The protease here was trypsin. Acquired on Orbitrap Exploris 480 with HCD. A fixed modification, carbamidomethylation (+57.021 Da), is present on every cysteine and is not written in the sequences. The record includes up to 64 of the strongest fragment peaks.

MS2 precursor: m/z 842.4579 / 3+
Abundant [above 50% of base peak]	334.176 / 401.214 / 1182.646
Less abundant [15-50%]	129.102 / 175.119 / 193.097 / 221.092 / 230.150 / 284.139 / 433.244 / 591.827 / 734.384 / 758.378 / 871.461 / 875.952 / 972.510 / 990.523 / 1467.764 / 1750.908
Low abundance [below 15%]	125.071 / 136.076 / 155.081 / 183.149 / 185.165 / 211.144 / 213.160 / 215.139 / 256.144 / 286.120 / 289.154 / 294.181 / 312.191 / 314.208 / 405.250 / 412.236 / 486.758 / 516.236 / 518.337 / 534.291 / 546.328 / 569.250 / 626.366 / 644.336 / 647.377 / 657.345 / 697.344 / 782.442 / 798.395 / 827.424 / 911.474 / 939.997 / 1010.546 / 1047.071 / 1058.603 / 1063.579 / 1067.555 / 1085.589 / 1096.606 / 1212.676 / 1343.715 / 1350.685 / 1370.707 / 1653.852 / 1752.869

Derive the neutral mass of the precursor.
2524.352 Da, where the mass equals 3 times (m/z − 1.00728).

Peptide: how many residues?
22 residues.

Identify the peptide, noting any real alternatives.
GYLVITKPWPGMPLTINKDPER (confident, 99%)

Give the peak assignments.
136.076 is imm. Y | 155.081 is int. PG | 175.119 is y_1 | 183.149 is int. PL-CO | 185.165 is int. LV-CO | 193.097 is a_2 | 211.144 is int. PL | 213.160 is int. LV | 215.139 is int. IT | 221.092 is b_2 | 230.150 is int. TK | 256.144 is int. PW-CO | 284.139 is int. PW | 286.120 is int. PGM | 294.181 is int. PLT-H2O | 312.191 is int. PLT | 314.208 is int. VIT | 334.176 is b_3 | 401.214 is y_3 | 405.250 is a_4 | 412.236 is int. KPW | 433.244 is b_4 | 486.758 is y_8^2 | 516.236 is y_4 | 518.337 is a_5 | 534.291 is y_9-H2O^2 | 546.328 is b_5 | 569.250 is int. PWPGM | 591.827 is y_10^2 | 644.336 is y_5 | 647.377 is b_6 | 657.345 is y_11^2 | 734.384 is y_13^2 | 758.378 is y_6 | 827.424 is y_14^2 | 871.461 is y_7 | 875.952 is y_15^2 | 939.997 is y_16^2 | 972.510 is y_8 | 990.523 is y_17^2 | 1047.071 is y_18^2 | 1058.603 is b_9 | 1085.589 is y_9 | 1096.606 is y_19^2 | 1182.646 is y_10 | 1212.676 is b_11 | 1343.715 is b_12 | 1370.707 is y_12 | 1467.764 is y_13 | 1653.852 is y_14 | 1750.908 is y_15

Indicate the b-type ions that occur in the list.
b2, b3, b4, b5, b6, b9, b11 and b12.